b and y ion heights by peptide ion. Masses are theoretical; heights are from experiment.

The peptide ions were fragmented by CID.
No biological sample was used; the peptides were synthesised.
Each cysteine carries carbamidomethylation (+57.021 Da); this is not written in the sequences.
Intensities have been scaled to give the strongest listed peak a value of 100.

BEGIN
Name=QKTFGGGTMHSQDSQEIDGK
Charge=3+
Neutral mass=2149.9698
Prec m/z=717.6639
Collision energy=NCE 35
m/e	relative abundance	Ion
204.134	4	y2+
253.142	1	b4++
257.161	2	b2+
281.148	1	y5++
281.653	1	b5++
310.164	1	b6++
319.161	7	y3+
345.177	1	y6++
358.208	2	b3+
389.198	1	b8++
432.245	9	y4+
446.206	1	y8++
505.277	16	b4+
510.236	3	y9++
523.248	3	b10++
553.752	8	y10++
561.288	6	y5+
562.298	4	b5+
566.764	2	b11++
619.320	2	b6+
622.281	19	y11++
630.793	6	b12++
676.341	3	b7+
687.801	12	y12++
688.307	12	b13++
689.346	14	y6+
731.823	1	b14++
738.325	3	y13++
766.836	5	y14++
776.378	18	y7+
777.389	9	b8+
795.347	23	y15++
795.852	23	b15++
823.857	60	y16++
860.373	4	b16++
891.405	14	y8+
897.392	43	y17++
908.429	16	b9+
916.915	3	b17++
947.915	100	y18++
974.429	13	b18++
1002.939	8	b19++
1011.963	3	y19++
1019.464	7	y9+
1045.488	3	b10+
1106.496	17	y10+
1132.520	1	b11+
1243.555	1	y11+
1260.579	1	b12+
1374.595	1	y12+
1475.643	1	y13+
1590.697	1	b15+
END

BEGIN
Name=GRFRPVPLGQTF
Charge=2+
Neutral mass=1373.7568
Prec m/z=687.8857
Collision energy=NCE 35
m/e	relative abundance	Ion
214.130	2	b2+
267.134	10	y2+
357.214	1	b6++
361.198	2	b3+
395.193	2	y3+
405.740	2	b7++
452.214	4	y4+
462.282	7	b8++
490.793	7	b9++
517.299	14	b4+
554.822	24	b10++
565.298	4	y5+
581.324	3	y10++
605.346	52	b11++
614.352	100	b5+
659.375	21	y11++
662.351	39	y6+
713.421	7	b6+
761.419	2	y7+
810.473	2	b7+
858.472	8	y8+
923.557	2	b8+
980.579	2	b9+
1014.573	5	y9+
1108.637	2	b10+
1161.641	13	y10+
1209.685	1	b11+
END

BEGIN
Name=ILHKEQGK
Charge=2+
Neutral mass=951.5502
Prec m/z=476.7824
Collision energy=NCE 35
m/e	relative abundance	Ion
204.134	5	y2+
227.175	8	b2+
311.190	4	b5++
332.193	3	y3+
363.698	100	y6++
364.234	100	b3+
375.219	4	b6++
403.730	9	b7++
420.240	19	y7++
461.235	38	y4+
492.329	20	b4+
589.330	36	y5+
621.372	11	b5+
726.389	60	y6+
749.430	7	b6+
806.452	4	b7+
END

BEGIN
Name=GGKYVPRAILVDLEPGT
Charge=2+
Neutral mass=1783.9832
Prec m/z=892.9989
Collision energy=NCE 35
m/e	relative abundance	Ion
274.140	18	y3+
403.182	2	y4+
406.208	2	b4+
415.238	1	b8++
505.277	8	b5+
516.266	2	y5+
528.322	1	b10++
577.856	4	b11++
602.330	1	b6+
631.293	3	y6+
635.369	6	b12++
691.911	9	b13++
730.362	2	y7+
756.433	89	b14++
758.431	2	b7+
804.959	6	b15++
829.468	3	b8+
833.470	26	b16++
835.977	4	y15++
843.446	3	y8+
864.488	3	y16++
942.552	12	b9+
956.530	1	y9+
1027.567	1	y10+
1055.636	11	b10+
1154.704	42	b11+
1183.668	1	y11+
1269.731	23	b12+
1280.721	19	y12+
1379.789	4	y13+
1382.815	14	b13+
1511.858	100	b14+
1542.853	2	y14+
1665.932	1	b16+
1727.969	1	y16+
END

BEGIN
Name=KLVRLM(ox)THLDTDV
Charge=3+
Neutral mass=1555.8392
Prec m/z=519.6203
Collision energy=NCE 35
m/e	relative abundance	Ion
171.131	1	b3++
233.113	6	y2+
242.186	1	b2+
249.182	1	b4++
334.161	3	y3+
341.255	1	b3+
350.169	1	y6++
379.241	1	b6++
429.765	1	b7++
449.188	3	y4+
497.356	4	b4+
498.295	13	b8++
530.753	1	y9++
554.837	13	b9++
562.272	2	y5+
608.803	2	y10++
610.440	1	b5+
612.350	26	b10++
658.337	10	y11++
662.874	24	b11++
699.331	1	y6+
714.879	41	y12++
720.387	100	b12++
757.475	1	b6+
800.378	1	y7+
858.523	1	b7+
947.414	1	y8+
995.582	1	b8+
1060.498	1	y9+
1216.599	1	y10+
1324.741	1	b11+
END

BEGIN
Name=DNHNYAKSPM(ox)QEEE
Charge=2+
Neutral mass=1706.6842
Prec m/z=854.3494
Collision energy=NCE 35
m/e	relative abundance	Ion
277.103	1	y2+
367.136	9	b3+
406.146	2	y3+
465.707	1	b8++
481.179	22	b4+
497.213	1	y8++
514.233	1	b9++
534.204	11	y4+
587.751	2	b10++
614.264	6	y10++
644.242	57	b5+
651.780	9	b11++
671.285	3	y11++
681.240	12	y5+
715.279	74	b6+
716.302	56	b12++
739.814	85	y12++
778.292	87	y6+
780.823	100	b13++
796.836	86	y13++
843.374	37	b7+
865.324	39	y7+
930.406	38	b8+
993.419	43	y8+
1027.459	2	b9+
1064.456	61	y9+
1174.495	16	b10+
1227.520	36	y10+
1302.553	8	b11+
1341.563	31	y11+
1431.596	2	b12+
1478.622	1	y12+
1560.638	1	b13+
END

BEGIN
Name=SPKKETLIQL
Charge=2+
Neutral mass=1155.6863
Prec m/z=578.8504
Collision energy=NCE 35
m/e	relative abundance	Ion
185.092	2	b2+
260.160	19	y2+
313.187	3	b3+
336.190	1	b6++
373.245	7	y3+
392.732	2	b7++
422.761	1	y7++
441.282	4	b4+
449.274	10	b8++
486.808	44	y8++
513.303	100	b9++
535.334	9	y9++
570.325	42	b5+
587.376	1	y5+
671.372	5	b6+
716.419	1	y6+
784.456	22	b7+
844.514	8	y7+
897.540	76	b8+
972.609	3	y8+
1025.599	2	b9+
END

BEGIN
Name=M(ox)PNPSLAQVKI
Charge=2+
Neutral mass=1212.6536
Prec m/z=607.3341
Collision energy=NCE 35
m/e	relative abundance	Ion
245.095	23	b2+
260.197	28	y2+
336.226	1	y6++
359.138	30	b3+
359.265	30	y3+
379.742	1	y7++
428.269	8	y8++
456.191	1	b4+
485.290	24	y9++
487.324	11	y4+
533.816	11	y10++
541.787	11	b10++
543.223	15	b5+
558.361	34	y5+
656.307	7	b6+
671.445	6	y6+
727.344	8	b7+
758.477	6	y7+
855.403	100	b8+
855.530	100	y8+
954.471	66	b9+
969.573	24	y9+
1066.625	5	y10+
1082.566	1	b10+
END

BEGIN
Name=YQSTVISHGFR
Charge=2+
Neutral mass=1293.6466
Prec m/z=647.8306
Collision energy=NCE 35
m/e	relative abundance	Ion
292.129	26	b2+
302.154	1	y5++
322.187	5	y2+
379.161	24	b3+
379.209	24	y3+
408.230	4	y7++
458.730	4	b8++
458.754	4	y8++
480.209	3	b4+
502.270	26	y9++
516.268	37	y4+
566.299	9	y10++
579.277	25	b5+
603.300	80	y5+
692.361	3	b6+
716.384	90	y6+
779.393	2	b7+
815.452	42	y7+
916.452	94	b8+
916.500	94	y8+
973.474	4	b9+
1003.532	100	y9+
1120.542	7	b10+
1131.591	1	y10+
END